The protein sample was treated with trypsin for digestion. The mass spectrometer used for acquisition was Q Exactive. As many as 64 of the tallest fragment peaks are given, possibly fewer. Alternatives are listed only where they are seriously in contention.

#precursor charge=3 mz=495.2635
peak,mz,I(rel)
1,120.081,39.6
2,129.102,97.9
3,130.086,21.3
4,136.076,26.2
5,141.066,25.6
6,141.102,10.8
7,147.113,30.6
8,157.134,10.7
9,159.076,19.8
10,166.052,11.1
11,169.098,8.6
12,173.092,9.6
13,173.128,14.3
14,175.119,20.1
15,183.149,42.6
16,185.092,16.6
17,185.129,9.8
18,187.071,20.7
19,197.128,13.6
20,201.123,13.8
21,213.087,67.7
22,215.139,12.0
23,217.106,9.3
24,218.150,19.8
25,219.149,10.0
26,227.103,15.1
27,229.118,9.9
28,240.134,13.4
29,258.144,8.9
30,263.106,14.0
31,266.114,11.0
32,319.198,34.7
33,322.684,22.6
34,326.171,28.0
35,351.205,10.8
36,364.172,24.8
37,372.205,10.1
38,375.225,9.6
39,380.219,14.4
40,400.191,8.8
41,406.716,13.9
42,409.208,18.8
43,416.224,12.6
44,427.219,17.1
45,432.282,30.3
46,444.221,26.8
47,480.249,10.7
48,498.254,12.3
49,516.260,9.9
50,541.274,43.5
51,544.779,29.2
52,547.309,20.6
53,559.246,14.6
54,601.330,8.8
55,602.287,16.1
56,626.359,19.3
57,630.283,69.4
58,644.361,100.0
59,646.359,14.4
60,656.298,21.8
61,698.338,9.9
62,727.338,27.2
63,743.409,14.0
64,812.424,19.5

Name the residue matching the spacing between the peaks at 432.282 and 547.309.
The residue matching the gap of 115.027 is aspartate (D), residue mass 115.027.

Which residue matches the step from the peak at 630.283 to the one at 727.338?
The match is proline (P): gap 97.055, residue mass 97.053.

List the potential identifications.
  ADGRTEPIPDITAK, 0.99

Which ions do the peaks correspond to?
* 147.113 = y1 +K
* 218.150 = y2 +A
* 319.198 = y3 +T
* 432.282 = y4 +I
* 547.309 = y5 +D
* 644.361 = y6 +P
* 322.684 = y6++
* 187.071 = b2 +AD
* 400.191 = b4 +GR
* 630.283 = b6 +TE
* 727.338 = b7 +P
* 364.172 = b7++
* 129.102 = y1-H2O
* 130.086 = y1-NH3
* 201.123 = y2-NH3
* 159.076 = a2
* 602.287 = a6
* 326.171 = int. IPD
* 427.219 = int. PDIT
* 444.221 = int. GRTE
* 498.254 = int. PDITA

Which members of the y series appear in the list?
y1, y2, y3, y4, y5 and y6.

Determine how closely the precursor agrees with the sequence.
Error +0.6 ppm vs. calculated m/z 495.2632.

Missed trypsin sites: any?
Missed cleavages: 1; C-terminal to R4.